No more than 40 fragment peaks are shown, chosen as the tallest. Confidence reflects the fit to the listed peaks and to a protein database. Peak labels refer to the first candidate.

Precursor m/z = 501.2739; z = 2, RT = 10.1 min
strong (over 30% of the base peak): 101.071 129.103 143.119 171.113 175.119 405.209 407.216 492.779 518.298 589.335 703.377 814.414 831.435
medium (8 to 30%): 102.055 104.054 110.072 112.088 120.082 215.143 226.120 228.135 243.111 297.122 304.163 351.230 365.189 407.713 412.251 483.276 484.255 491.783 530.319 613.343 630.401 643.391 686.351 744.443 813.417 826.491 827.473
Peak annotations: imm Q (101.071), imm E (102.055), imm R-NH3 (112.088), a2 (143.119), b2 (171.113), y1 (175.119), int(VQ) (228.135), int(QN) (243.111), y2 (304.163), y3 (405.209), y7-H2O++ (407.216), y7-NH3++ (407.713), b5 (484.255), y4 (518.298), y5 (589.335), y6-NH3 (686.351), y6 (703.377), y7-H2O (813.417), y7-NH3 (814.414), y7 (831.435)
Best hit: AVQNALTER - 0.99
Elemental formula: C41H72N14O15 | Precursor error: +3.1 ppm | Bond coverage: 7 of 8 | Protein's organism: Acididesulfobacillus acetoxydans | Observed mass: 1000.533 Da

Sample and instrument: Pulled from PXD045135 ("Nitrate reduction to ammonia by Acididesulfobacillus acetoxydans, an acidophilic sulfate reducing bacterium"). Organism of origin: Acididesulfobacillus acetoxydans. Sample details: strain: DSM 29876; material: cells; medium: anoxic basal medium with glycerol and yeast extract; time: mid-exponential phase; treatment: nitrate as electron acceptor (20 mM nitrate). The digesting enzyme was trypsin. Spectra were acquired by HCD fragmentation; the instrument was Orbitrap Exploris 480.